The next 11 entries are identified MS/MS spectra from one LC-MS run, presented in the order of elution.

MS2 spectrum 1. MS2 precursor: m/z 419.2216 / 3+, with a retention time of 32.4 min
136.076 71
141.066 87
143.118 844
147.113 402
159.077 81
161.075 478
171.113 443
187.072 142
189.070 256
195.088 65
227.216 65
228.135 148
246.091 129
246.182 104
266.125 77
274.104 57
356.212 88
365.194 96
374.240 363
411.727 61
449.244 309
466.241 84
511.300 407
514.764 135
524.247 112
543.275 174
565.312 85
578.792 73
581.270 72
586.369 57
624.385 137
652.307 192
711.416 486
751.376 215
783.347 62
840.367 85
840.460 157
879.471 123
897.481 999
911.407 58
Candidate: VAGMGESLHGAVK
Reliability: almost certain
Labelled peaks:
897.481  y9
143.118  a2
711.416  y7
161.075  int. GM-CO
171.113  b2
511.300  y5
147.113  y1
374.240  y4
449.244  y9++
189.070  int. GM
543.275  y11++
840.460  y8
228.135  b3
187.072  int. GE
624.385  y6
514.764  y10++
246.091  int. GMG
879.471  y9-H2O
246.182  y2
365.194  int. HGAV
356.212  y7++
159.077  int. GE-CO
266.125  int. HGA
578.792  y12++
195.088  int. HG
411.727  y8-H2O++
274.104  int. GES

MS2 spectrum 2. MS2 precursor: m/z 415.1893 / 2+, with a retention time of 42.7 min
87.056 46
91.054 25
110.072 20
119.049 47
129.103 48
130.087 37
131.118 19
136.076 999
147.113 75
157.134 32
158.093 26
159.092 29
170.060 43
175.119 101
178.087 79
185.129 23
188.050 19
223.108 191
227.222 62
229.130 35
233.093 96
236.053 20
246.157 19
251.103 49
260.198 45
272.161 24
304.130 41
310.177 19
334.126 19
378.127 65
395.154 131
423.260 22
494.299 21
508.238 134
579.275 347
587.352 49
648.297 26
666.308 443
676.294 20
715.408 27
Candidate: YSAIC[+45.9877]AR
Reliability: highly likely
Labelled peaks:
136.076  imm(Y)
666.308  y6
579.275  y5
223.108  a2
508.238  y4
395.154  y3
175.119  y1
233.093  b2-H2O
378.127  y3-NH3
251.103  b2
304.130  b3-H2O
229.130  y2-NH3
157.134  int. AI-CO
648.297  y6-H2O
158.093  y1-NH3
272.161  int. SAI
185.129  int. AI
246.157  y2
334.126  int. AIC[+45.9877]

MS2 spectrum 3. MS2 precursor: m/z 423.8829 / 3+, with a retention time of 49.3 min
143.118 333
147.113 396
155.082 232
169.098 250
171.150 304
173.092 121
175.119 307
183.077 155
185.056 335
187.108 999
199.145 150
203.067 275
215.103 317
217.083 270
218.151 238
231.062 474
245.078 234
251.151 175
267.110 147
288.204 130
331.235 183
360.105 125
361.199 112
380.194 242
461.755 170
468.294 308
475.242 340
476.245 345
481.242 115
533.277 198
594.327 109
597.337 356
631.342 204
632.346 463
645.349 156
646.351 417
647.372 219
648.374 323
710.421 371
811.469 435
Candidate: VDDETLEHLAK
Reliability: almost certain
Labelled peaks:
187.108  a2
811.469  y7
147.113  y1
710.421  y6
597.337  y5
215.103  b2
468.294  y4
380.194  int. LEH
218.151  y2
331.235  y3
461.755  y8-H2O++
360.105  int. DDE
481.242  int. TLEH

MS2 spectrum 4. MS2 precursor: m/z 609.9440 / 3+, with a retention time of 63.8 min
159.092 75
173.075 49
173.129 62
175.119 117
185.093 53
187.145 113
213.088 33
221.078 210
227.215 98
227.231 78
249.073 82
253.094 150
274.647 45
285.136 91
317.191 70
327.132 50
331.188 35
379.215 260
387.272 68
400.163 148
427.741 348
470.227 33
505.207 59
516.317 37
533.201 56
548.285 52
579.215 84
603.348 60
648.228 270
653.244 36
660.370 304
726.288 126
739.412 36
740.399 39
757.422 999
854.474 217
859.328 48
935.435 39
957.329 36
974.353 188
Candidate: C[+45.9877]VFHDPNDPPGSEVIR
Reliability: highly likely
Labelled peaks:
757.422  y7
427.741  y8++
660.370  y6
648.228  b5
379.215  y7++
854.474  y8
221.078  a2
974.353  b8
253.094  int. HD
400.163  int. FHD
175.119  y1
285.136  int. FH
249.073  b2
387.272  y3
603.348  y5
505.207  a4
533.201  b4
185.093  int. DP-CO
327.132  int. DPN
859.328  b7
740.399  y7-NH3
516.317  y4
957.329  b8-NH3
739.412  y7-H2O
213.088  int. DP
470.227  int. PGSEV

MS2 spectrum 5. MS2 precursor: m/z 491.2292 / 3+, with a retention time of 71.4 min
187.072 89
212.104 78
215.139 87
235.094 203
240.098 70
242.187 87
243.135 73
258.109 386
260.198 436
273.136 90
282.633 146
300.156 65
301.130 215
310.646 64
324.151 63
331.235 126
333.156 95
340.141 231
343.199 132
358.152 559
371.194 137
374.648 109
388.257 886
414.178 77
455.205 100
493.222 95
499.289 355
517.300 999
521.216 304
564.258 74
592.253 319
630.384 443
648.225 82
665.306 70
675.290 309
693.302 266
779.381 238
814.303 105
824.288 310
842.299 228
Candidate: GYHYATC[+45.9877]LEGALK
Reliability: highly likely
Labelled peaks:
517.300  y5
388.257  y4
358.152  b3
630.384  y6
260.198  y2
258.109  int. EGA
499.289  y5-H2O
592.253  b5
824.288  b7-H2O
675.290  b6-H2O
521.216  b4
693.302  b6
779.381  y7
340.141  b3-H2O
842.299  b7
301.130  int. YH
371.194  int. LEGA
331.235  y3
814.303  a7
493.222  a4
273.136  int. YH-CO
187.072  int. EG
242.187  y2-H2O
215.139  int. LE-CO
564.258  a5
243.135  int. LE
240.098  int. EGA-H2O
665.306  a6
300.156  int. LEG

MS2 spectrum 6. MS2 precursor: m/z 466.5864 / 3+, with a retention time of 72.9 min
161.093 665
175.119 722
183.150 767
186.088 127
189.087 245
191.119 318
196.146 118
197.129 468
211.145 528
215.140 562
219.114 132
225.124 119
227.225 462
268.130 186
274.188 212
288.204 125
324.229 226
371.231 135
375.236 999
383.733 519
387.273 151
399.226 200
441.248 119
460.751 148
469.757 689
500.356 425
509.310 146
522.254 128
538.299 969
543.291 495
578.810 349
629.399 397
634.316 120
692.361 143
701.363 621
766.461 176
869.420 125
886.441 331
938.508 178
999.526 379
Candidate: TSPILGQYYTVR
Reliability: almost certain
Labelled peaks:
375.236  y3
538.299  y4
183.150  int. PI-CO
175.119  y1
161.093  a2
701.363  y5
211.145  int. PI
999.526  y8
886.441  y7
189.087  b2
324.229  int. PIL
274.188  y2
399.226  b4
268.130  b3-H2O
509.310  int. PILGQ
371.231  a4
186.088  int. GQ
869.420  y7-NH3

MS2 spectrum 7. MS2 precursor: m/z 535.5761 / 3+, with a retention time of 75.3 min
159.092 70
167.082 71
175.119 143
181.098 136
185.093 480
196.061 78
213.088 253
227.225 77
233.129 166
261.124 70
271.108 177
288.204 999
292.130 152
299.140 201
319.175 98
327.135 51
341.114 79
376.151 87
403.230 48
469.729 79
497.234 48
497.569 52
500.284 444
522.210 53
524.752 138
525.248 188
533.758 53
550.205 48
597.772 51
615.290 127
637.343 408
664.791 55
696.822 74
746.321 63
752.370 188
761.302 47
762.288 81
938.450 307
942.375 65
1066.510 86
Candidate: DPYYQWDHPDLR
Reliability: almost certain
Labelled peaks:
288.204  y2
185.093  a2
500.284  y4
637.343  y5
938.450  y7
213.088  b2
299.140  int. YY-CO
525.248  y8-NH3++
752.370  y6
233.129  int. PY-CO
292.130  int. YQ
175.119  y1
524.752  y8-H2O++
615.290  y9++
319.175  y5++
376.151  b3
1066.510  y8
469.729  y7++
696.822  y10++
261.124  int. PY
159.092  imm(W)
533.758  y8++
497.569  y11+++ isotope
327.135  int. YY
403.230  y3
497.234  y11+++

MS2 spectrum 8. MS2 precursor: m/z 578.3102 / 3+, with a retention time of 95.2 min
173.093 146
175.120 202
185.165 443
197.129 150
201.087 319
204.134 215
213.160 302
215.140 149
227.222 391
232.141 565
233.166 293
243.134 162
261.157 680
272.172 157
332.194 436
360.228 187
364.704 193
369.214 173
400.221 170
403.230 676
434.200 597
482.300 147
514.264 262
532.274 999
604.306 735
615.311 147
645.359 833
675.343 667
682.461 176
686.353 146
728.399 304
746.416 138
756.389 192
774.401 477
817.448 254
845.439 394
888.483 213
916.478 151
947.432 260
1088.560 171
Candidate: LPGTIYTAAAEIEAAGGK
Reliability: almost certain
Labelled peaks:
532.274  y6
645.359  b6
261.157  y3
403.230  y5
774.401  y8
332.194  y4
845.439  y9
201.087  int. AE
728.399  b7-H2O
514.264  y6-H2O
817.448  b8
204.134  y2
888.483  b9
756.389  y8-H2O
369.214  b4
1088.560  b11
243.134  int. EI
916.478  y10
197.129  int. TI-H2O
215.140  int. TI
482.300  b5
173.093  int. TA
746.416  b7
Apparently also in the isolation window: VIFLEDDDIAAVSDGR [z=3] - y1 175.120, b2 213.160, y2 232.141, b3 360.228, y4 434.200, y6 604.306, y7 675.343, b8 947.432

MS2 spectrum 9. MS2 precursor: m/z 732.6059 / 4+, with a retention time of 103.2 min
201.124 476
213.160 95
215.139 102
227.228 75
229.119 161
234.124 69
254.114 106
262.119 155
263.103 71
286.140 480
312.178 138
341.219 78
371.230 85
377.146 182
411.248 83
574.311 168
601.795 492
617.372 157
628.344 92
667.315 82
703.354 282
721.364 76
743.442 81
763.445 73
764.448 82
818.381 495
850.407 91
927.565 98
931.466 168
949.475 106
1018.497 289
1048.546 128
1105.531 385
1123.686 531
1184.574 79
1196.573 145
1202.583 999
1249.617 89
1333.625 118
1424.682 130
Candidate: GLDIEQVQHVVNFDMPSSIDEYVHR
Reliability: highly likely
Labelled peaks:
1202.583  y10
818.381  y6
601.795  y10++
286.140  b3
201.124  int. SI
1105.531  y9
1018.497  y8
703.354  y5
377.146  int. NFD
574.311  y4
931.466  y7
229.119  int. LD
262.119  int. NF
312.178  y2
1333.625  y11
411.248  y3
667.315  y11++
1184.574  y10-H2O
263.103  int. FD
234.124  int. NF-CO
Apparently also in the isolation window: LVQPVALQLVLDR [z=2] - b2 213.160, b3 341.219, y6 743.442, y8 927.565, y10 1123.686

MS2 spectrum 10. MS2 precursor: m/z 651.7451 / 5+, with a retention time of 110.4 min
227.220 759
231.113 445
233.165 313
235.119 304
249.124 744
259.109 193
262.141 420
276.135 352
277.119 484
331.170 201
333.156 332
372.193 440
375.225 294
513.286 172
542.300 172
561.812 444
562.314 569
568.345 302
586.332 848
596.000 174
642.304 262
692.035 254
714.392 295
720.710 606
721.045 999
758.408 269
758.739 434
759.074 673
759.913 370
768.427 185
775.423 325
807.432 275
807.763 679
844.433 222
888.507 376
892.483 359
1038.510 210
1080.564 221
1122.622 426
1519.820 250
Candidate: EFLLGFQFISASMHKPEGLPHISDVVLDK
Reliability: highly likely
Labelled peaks:
721.045  y20+++ isotope
249.124  a2
807.763  y22+++ isotope
759.074  y21+++ 2nd isotope
720.710  y20+++
562.314  y10++ isotope
277.119  b2
561.812  y10++
372.193  b3-H2O
758.739  y21+++ isotope
1122.622  y10
262.141  y2
888.507  y8
759.913  y14++
892.483  y16++
276.135  int. FQ
333.156  int. GFQ
775.423  y7
235.119  int. PH
375.225  y3
807.432  y22+++
758.408  y21+++
1080.564  y20++
259.109  b2-H2O
542.300  b5-H2O
513.286  y9++

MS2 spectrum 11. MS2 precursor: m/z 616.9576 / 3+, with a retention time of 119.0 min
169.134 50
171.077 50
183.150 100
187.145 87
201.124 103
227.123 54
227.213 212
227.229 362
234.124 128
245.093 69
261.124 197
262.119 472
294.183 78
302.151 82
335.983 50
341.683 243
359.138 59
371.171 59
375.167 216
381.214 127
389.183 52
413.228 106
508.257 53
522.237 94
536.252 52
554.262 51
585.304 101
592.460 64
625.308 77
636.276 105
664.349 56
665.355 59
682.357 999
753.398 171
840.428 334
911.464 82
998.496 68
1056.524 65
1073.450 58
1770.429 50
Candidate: (+42.01)-AFNFGGASGSASAPGFSFK
Reliability: almost certain
Labelled peaks:
682.357  y6
262.119  int. FN
840.428  y8
341.683  y6++
375.167  b3
261.124  b2
753.398  y7
234.124  int. FN-CO
381.214  y3
636.276  b6
585.304  y5
522.237  b4
302.151  int. PGF
911.464  y9
294.183  y2
998.496  y10
664.349  y6-H2O
389.183  int. PGFS
536.252  int. PGFSF

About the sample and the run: Derived from Danio rerio. Anti-GFP agarose immunoprecipitation from oocyte or embryo lysates, on-bead tryptic digestion; nanoLC (PepMap C18, 120 min gradient) on Orbitrap Exploris 480 or Orbitrap Eclipse with FAIMS, data-dependent acquisition. Digestion of the proteins employed trypsin. Fragmentation method: HCD.